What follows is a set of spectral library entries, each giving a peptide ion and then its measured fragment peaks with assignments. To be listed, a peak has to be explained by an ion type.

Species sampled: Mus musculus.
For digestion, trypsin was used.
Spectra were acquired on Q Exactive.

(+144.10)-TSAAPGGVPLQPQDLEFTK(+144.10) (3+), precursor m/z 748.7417
• 101.07:9 <imm(Q)>
• 120.08:13 <imm(F)>
• 145.11:25 <tag ion>
• 183.15:36 <int. PL-CO>
• 211.14:29 <int. PL>
• 212.10:7 <int. PGG>
• 226.12:13 <int. QP>
• 244.09:6 <int. QD>
• 246.16:5 <b1>
• 291.21:53 <y1>
• 311.17:6 <int. PGGV>
• 339.20:27 <int. PLQ>
• 341.14:22 <int. PQD>
• 376.23:8 <a3>
• 392.26:27 <y2>
• 404.23:45 <b3>
• 440.23:5 <y6-NH3^2>
• 447.27:9 <a4>
• 475.26:100 <b4>
• 539.33:32 <y3>
• 583.27:6 <int. PQDLE>
• 616.33:5 <y9-H2O^2>
• 629.34:8 <b6>
• 650.37:8 <y4-H2O>
• 668.37:16 <y4>
• 686.36:45 <b7>
• 757.43:10 <a8>
• 781.46:17 <y5>
• 785.43:40 <b8>
• 896.48:14 <y6>
• 1024.54:5 <y7>
• 1121.60:38 <y8>
• 1232.62:5 <y9-NH3>
Est. probability: 99%